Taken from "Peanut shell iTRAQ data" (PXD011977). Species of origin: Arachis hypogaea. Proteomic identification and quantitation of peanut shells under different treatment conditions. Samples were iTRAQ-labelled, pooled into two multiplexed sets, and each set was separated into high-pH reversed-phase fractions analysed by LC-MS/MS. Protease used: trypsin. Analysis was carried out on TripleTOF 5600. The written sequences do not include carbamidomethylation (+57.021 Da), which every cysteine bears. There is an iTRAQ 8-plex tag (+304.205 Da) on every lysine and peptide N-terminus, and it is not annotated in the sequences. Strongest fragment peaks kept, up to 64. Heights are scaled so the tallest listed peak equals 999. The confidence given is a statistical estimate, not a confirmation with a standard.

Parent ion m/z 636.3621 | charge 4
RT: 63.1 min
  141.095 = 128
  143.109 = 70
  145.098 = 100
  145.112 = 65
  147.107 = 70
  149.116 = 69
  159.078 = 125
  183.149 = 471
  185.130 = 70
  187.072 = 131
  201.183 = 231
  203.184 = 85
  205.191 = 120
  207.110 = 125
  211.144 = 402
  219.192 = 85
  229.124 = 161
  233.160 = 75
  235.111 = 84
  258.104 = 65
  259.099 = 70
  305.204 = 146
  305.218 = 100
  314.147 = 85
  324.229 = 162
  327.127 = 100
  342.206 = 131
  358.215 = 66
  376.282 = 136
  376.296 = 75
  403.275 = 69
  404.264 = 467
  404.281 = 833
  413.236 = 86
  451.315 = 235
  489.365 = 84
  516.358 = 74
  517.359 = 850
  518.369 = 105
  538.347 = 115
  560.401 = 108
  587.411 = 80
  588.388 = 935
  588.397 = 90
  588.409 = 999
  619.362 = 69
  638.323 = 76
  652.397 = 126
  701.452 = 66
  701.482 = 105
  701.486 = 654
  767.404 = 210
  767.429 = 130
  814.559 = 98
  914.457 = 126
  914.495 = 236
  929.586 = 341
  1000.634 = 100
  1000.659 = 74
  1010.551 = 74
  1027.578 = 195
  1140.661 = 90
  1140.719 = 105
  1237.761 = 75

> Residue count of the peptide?
18 residues.

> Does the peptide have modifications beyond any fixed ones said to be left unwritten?
No reportable modification.

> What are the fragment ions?
324.229 [internal PIL], 358.215 [internal FPI], 376.282 [a1], 404.281 [b1], 451.315 [y1], 489.365 [a2], 517.359 [b2], 538.347 [y2], 560.401 [a3], 588.397 [b3], 619.362 [y8^2], 652.397 [y3], 701.486 [b4], 767.429 [y4], 814.559 [b5], 914.495 [y5], 929.586 [b6], 1000.634 [b7], 1010.551 [y6-NH3], 1027.578 [y6], 1140.661 [y7]

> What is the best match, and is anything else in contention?
VIALLDAASFPILFDNSK (0.99)

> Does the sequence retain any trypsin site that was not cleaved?
No.

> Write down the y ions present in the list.
y1, y2, y3, y4, y5, y6, y7 and y8.

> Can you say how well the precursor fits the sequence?
Calculated m/z: 636.3740; error: -18.7 ppm.

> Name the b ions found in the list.
b1, b2, b3, b4, b5, b6 and b7.